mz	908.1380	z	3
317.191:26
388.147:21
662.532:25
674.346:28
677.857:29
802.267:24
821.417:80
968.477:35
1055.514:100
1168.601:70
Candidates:
#1 KIAQWQLVDSNAEALSFFELDAAR | 90%
PTMs: none
Chemical formula: C123H188N32O38
Calculated monoisotopic mass: 2721.3762 Da
Mass error: +5.9 ppm
Source protein: Soluble lytic murein transglycosylase SdpA (sdpA, A0A0H3C7P1)
Taxon: Caulobacter vibrioides
Neutral mass: 2721.392 Da
Residues the ladder does not order: K1-A12, E13-A14, E19-D21, A22-R24
Peak labels: 1055.514 y9 | 821.417 y7 | 1168.601 y10 | 968.477 y8 | 677.857 b12^2+ | 674.346 y6 | 317.191 y3 | 388.147 int(DSNA)

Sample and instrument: Sampled organism(s): Caulobacter vibrioides. Conditions of this sample: strain: NA1000 derivative; material: cells; extract: anti-FLAG co-immunoprecipitation after formaldehyde crosslinking. The protease used was trypsin. These are HCD spectra acquired on Q Exactive Plus.